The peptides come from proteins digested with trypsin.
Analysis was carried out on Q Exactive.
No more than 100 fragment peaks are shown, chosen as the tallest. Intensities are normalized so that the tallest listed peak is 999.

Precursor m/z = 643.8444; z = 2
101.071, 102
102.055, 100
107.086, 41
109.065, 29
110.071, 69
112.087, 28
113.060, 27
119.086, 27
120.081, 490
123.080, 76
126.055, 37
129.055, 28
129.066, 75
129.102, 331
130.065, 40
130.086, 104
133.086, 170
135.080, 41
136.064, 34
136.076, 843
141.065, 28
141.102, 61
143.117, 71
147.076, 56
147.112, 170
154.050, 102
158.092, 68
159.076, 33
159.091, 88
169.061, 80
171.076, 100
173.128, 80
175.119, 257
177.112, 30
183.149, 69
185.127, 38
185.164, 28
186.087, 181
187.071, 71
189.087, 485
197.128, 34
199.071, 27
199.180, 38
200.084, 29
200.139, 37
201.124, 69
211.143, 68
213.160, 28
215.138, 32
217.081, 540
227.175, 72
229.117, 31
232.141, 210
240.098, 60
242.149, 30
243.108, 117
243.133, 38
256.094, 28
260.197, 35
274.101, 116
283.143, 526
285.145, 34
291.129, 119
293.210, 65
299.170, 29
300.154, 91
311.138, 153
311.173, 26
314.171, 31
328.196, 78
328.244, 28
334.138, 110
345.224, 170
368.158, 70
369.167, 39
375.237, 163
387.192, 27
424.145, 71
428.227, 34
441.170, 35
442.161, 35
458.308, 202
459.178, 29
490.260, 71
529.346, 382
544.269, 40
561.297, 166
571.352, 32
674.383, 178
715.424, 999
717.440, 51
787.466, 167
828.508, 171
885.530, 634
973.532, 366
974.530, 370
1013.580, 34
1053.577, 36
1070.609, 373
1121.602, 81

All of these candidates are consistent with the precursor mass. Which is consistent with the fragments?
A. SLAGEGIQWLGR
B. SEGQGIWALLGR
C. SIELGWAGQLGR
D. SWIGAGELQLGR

Candidate B.

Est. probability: 99%
Ion assignments:
ion	m/z
y1	175.119
y2	232.141
y3	345.224
y4	458.308
y5	529.346
y6	715.424
y7	828.508
y8	885.530
y9	1013.580
y10	1070.609
b2	217.081
b3	274.101
b5	459.178
y1-NH3	158.092
y3-NH3	328.196
y10-NH3	1053.577
b2-H2O	199.071
b3-H2O	256.094
b5-H2O	441.170
a2	189.087
int(GQG)	243.108
int(QGI)	299.170
int(GIWA)	428.227
Q immonium	101.071
E immonium	102.055
R-NH3 immonium	112.087
W immonium	159.091